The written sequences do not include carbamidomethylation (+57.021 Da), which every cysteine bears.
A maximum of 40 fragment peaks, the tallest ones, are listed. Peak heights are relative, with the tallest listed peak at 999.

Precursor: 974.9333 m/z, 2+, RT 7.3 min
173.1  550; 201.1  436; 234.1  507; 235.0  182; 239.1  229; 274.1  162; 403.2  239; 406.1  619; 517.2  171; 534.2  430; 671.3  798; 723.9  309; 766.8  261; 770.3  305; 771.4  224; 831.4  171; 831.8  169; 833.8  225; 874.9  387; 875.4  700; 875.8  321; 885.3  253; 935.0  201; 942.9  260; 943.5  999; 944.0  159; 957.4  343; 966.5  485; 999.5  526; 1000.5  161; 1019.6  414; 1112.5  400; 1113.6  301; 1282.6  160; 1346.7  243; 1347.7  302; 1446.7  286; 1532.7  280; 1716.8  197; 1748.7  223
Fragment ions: 234.1 [y2] | 406.1 [y4] | 534.2 [y5] | 671.3 [y6] | 770.3 [y7] | 885.3 [y8] | 999.5 [y9] | 1112.5 [y10] | 1346.7 [y12] | 1532.7 [y14] | 766.8 [y14++] | 831.4 [y15++] | 1748.7 [y16] | 875.4 [y16++] | 201.1 [b2] | 517.2 [y5-NH3] | 173.1 [a2] | 1000.5 [y9 isotope] | 1113.6 [y10 isotope]
Proposed sequence: TVSEGESM[+15.9949]LNDVHQGDSK (high, 99%)
PTMs: oxidation on M8
Chemical formula: C77H125N23O34S
Theoretical neutral mass: 1947.8480 Da
Explained intensity: 54%
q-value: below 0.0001
From protein: DNA primase DnaG (dnaG, A9A2F9)
Position in protein: 133-150
Species: Nitrosopumilus maritimus
Stretches of unproven order: T1-V2, G5-E6, S7-M8, G15-D16, S17-K18

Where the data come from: Organism(s): Nitrosopumilus maritimus SCM1. Recorded for this sample: strain: SCM1; material: whole cells; medium: trace metal clean medium with 1 mM ammonia. Digestion was done with trypsin. Mass spectrometer used: Orbitrap Fusion. Fragment m/z values are accurate only to about 0.5.